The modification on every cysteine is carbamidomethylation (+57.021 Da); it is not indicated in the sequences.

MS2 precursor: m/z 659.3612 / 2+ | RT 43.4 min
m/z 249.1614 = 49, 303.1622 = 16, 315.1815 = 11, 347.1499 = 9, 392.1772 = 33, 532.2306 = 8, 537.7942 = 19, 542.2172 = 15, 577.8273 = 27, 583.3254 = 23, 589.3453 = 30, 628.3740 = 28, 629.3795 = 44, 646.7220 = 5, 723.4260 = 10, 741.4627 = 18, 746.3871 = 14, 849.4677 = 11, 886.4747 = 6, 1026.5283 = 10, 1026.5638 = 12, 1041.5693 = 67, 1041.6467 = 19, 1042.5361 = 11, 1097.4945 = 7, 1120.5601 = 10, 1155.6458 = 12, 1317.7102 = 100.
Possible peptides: {"YIDANIPDKIR": "confident"}
Modifications: none; Explained intensity: 52%; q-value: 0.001
What each peak is: a2 (249.1614), b3 (392.1772), y10^2 (577.8273), y5 (628.3740), y6 (741.4627), y9 (1041.5693), p (1317.7102)

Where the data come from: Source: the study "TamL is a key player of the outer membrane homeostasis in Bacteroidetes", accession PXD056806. The sample was prepared from Flavobacterium johnsoniae. Protease for the digest: trypsin. The mass spectrometer was timsTOF Pro.